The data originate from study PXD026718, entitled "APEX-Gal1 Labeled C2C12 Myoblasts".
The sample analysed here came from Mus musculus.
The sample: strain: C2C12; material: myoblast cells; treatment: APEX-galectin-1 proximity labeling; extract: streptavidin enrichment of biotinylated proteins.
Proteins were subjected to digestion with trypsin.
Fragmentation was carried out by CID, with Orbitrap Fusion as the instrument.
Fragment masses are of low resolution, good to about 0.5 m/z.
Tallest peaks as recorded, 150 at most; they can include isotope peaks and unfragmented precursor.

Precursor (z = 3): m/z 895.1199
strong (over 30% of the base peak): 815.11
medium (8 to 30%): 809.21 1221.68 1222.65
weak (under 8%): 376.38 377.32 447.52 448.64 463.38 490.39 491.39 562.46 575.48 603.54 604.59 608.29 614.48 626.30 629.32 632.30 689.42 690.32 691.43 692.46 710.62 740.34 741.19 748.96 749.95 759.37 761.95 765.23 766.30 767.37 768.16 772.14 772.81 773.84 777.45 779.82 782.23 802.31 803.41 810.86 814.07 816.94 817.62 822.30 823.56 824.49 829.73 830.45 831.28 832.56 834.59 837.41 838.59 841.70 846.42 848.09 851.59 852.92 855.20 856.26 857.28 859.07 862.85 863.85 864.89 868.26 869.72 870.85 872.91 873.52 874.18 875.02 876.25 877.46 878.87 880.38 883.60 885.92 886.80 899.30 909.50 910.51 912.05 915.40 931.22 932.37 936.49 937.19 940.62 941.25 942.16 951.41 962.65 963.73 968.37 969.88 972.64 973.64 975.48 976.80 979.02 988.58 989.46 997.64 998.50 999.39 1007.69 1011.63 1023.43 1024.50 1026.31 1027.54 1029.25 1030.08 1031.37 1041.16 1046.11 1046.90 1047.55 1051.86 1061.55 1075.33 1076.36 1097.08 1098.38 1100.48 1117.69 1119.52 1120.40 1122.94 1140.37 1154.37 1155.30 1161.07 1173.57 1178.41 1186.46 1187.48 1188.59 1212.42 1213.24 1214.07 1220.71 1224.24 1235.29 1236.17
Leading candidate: LQPTWNDLGDK(+229.16)YNSMEDAK(+229.16)
Match confidence: confident, 99%
Other contenders: none
Formula: C112[13C]8H185N27[15N]2O38S
Mass error: +0.5 ppm
Taxon: Mus musculus
Neutral mass: 2682.338 Da
Fragment assignments: y2 447.52, y4 691.43, y5 822.30, y8 1186.46, y9 2+ 772.81, y12 2+ 915.40, y15 2+ 1122.94, y17 2+ 1221.68, y17 3+ 815.11, y17-NH3 3+ or y17-H2O 3+ 809.21, y2 isotope 448.64, y4 isotope 692.46, y8 isotope 1187.48